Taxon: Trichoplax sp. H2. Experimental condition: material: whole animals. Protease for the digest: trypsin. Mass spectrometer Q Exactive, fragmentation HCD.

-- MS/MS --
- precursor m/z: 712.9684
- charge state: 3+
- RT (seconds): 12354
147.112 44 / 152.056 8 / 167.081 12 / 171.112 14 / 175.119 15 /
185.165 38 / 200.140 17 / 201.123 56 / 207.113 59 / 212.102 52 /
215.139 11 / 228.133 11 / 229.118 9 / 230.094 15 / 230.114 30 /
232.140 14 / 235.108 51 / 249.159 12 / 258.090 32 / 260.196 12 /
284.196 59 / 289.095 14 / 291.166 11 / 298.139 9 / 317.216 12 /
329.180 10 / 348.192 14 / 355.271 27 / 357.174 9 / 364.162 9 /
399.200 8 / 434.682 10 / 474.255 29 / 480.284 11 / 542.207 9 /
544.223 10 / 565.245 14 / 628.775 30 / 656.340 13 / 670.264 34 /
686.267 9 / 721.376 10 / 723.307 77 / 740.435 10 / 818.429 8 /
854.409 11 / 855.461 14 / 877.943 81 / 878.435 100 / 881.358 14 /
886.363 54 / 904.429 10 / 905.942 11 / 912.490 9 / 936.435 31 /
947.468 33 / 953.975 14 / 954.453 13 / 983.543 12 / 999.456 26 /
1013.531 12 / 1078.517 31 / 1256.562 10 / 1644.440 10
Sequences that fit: {"FSFC[+57.0215]QPNPC[+57.0215]LYGTC[+57.0215]NSGK": "99%"}
PTMs: carbamidomethylation on C4, carbamidomethylation on C9 and carbamidomethylation on C14 | Chemical formula: C91H133N25O29S3 | Monoisotopic mass: 2135.8863 Da | Precursor mass error: -1.4 ppm | Matched intensity: 30% | Bond coverage: 10 of 17 | Protein match: Uncharacterized protein (TRIADDRAFT_54273, B3RRK3) | Residues: 186-203 | Neutral mass: 2135.883 Da
Matched peaks: 147.112 (y1), 291.166 (y3), 565.245 (y5), 723.307 (y7), 886.363 (y8), 999.456 (y9), 628.775 (y11²⁺), 235.108 (b2), 542.207 (b4), 670.264 (b5), 881.358 (b7), 434.682 (y8-H2O²⁺), 364.162 (b3-H2O), 207.113 (a2)